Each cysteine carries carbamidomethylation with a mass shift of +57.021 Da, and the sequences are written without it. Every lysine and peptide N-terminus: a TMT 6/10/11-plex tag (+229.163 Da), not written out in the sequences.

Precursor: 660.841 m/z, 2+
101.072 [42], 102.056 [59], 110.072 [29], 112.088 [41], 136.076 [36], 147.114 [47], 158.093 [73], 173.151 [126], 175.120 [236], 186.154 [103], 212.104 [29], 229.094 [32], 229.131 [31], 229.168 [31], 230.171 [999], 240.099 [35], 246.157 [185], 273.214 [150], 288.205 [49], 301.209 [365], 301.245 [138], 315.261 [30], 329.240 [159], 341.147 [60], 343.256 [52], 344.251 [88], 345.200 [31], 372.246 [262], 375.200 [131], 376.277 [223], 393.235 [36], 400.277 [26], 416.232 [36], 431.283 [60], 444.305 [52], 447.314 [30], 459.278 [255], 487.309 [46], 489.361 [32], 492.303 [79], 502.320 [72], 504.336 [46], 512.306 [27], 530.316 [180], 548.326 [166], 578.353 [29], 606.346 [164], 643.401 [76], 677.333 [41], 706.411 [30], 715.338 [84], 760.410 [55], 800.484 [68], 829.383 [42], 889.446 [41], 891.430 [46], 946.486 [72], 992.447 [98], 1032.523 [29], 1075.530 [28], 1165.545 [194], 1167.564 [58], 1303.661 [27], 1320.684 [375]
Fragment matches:
175.120  y1 +R
246.157  y2 +A
375.200  y3 +E
715.338  y7
829.383  y8 +N
992.447  y9 +Y
329.240  b1 +V
492.303  b2 +Y
606.346  b3 +N
946.486  b7
1075.530  b8 +E
158.093  y1-NH3
229.131  y2-NH3
301.245  a1
578.353  a3
1320.684  p
341.147  internal-PGAD
102.056  immonium E
112.088  immonium R-NH3
136.076  immonium Y
230.171  tag ion
What it could be:
1. VYNPGADEAR (confidence 99%)
PTMs: only the fixed ones; Monoisotopic mass: 1319.6673 Da; Matched intensity: 47%; Cleavages seen: 6 of 9; From protein: (S)-ureidoglycine aminohydrolase (H16_B2457, Q0JYD5); Residues: 115-124; Protein's organism: Cupriavidus necator; Observed mass: 1319.667 Da; Order not fixed by the main ion series: P4-D7

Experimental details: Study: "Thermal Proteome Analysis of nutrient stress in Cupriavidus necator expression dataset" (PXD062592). Taxon: Cupriavidus necator H16. Recorded for this sample: strain: H16; material: cells. Proteins were cut into peptides with trypsin. Instrument of acquisition: Q Exactive. Fragment m/z values are singly charged equivalents where a charge could be assigned, and as recorded otherwise.